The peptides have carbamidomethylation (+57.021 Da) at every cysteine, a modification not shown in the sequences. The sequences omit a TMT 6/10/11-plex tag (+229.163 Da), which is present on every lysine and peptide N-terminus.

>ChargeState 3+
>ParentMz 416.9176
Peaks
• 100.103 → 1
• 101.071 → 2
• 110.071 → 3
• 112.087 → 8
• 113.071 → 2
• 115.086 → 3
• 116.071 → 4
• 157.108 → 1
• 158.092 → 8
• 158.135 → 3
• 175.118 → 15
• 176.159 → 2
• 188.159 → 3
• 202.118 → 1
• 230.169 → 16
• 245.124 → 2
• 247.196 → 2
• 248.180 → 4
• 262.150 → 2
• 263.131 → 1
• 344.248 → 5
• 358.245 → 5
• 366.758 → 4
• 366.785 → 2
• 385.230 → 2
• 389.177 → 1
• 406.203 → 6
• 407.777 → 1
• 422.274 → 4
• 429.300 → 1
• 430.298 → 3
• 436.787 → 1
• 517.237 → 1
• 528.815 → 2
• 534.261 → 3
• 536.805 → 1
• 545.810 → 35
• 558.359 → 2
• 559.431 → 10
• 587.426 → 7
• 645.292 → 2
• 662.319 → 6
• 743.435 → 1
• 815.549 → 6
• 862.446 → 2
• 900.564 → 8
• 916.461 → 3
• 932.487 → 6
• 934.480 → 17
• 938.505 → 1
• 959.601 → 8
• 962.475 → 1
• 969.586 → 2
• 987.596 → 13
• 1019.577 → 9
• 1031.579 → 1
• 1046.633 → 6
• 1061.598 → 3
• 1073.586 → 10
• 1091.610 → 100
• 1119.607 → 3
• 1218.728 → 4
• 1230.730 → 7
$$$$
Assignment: KQQGSSR
Certainty: very high, 99%
PTMs: only the fixed ones; Chemical formula: C46[13C]8H95N15[15N]2O16; Calculated monoisotopic mass: 1247.7352 Da; Precursor error: -3.4 ppm; Explained intensity: 35%; Bonds covered: 6 of 6; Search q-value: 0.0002; Source protein: Serine/threonine protein phosphatase 2A regulatory subunit (NEMVEDRAFT_v1g159439, A7RJB0); Location: 42-48; Organism: Nematostella vectensis; Measured neutral mass: 1247.731 Da
Fragment ions: whole tag at 230.17, y1 at 175.12, b5 at 987.60, a1 at 559.43, imm(R-NH3) at 112.09, b4 at 900.56, a5 at 959.60, y1-NH3 at 158.09, b1 at 587.43, y4 at 406.20, y6 at 662.32, a3 at 815.55, b2++ at 358.25, b3++ at 422.27, y5 at 534.26, b6-H2O++ at 528.82, y6-NH3 at 645.29, y2-NH3 at 245.12, b5-H2O at 969.59, y2 at 262.15, imm(Q) at 101.07, y5-NH3 at 517.24, y1-H2O at 157.11, y4-NH3 at 389.18

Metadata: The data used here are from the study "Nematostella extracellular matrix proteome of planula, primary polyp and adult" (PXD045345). Source organism: Nematostella vectensis. Recorded for this sample: material: decellularized mesoglea (extracellular matrix). The protease here was trypsin. For these measurements the instrument was Q Exactive.